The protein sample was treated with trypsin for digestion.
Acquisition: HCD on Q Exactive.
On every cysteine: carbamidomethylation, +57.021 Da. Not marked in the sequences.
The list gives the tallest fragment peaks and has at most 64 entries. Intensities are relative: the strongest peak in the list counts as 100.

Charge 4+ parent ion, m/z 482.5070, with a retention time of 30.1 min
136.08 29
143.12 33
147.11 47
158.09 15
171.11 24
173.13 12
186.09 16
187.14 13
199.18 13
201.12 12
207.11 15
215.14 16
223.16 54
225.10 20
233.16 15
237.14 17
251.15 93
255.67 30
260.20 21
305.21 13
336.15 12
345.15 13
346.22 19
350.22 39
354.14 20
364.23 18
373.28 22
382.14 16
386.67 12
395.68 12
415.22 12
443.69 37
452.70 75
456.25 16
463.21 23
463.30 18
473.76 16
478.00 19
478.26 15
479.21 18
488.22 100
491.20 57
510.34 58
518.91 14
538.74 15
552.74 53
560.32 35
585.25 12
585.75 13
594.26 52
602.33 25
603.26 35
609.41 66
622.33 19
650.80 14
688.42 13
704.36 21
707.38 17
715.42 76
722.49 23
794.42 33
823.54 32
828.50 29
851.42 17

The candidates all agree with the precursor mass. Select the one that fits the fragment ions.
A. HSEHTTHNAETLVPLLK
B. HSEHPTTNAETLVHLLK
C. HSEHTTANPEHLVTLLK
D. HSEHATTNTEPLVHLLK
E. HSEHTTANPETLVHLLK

The answer is HSEHPTTNAETLVHLLK, option B. b and y ions that find a matching peak: 8 for A, 20 for B, 11 for C, 14 for D and 17 for E.

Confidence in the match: 0.99
Interpreted peaks:
y1	147.11
y2	260.20
y3	373.28
y3(2+)	187.14
y4	510.34
y4(2+)	255.67
y5	609.41
y5(2+)	305.21
y6	722.49
y7	823.54
b2	225.10
b3	354.14
b4	491.20
b6(2+)	345.15
b7(2+)	395.68
b8(2+)	452.70
b9(2+)	488.22
b10(2+)	552.74
b11(2+)	603.26
b14(3+)	518.91
b6-18(2+)	336.15
b7-18(2+)	386.67
b8-18(2+)	443.69
b9-18(2+)	479.21
b11-18(2+)	594.26
b12-18(2+)	650.80
a4	463.21
precursor-18(4+)	478.00
precursor-17(4+)	478.26
int NA-28	158.09
int NA	186.09
int TL	215.14
int HL-28	223.16
int VH	237.14
int HL	251.15
int LVH	350.22
int HLL	364.23
int AETL	415.22
int LVHL	463.30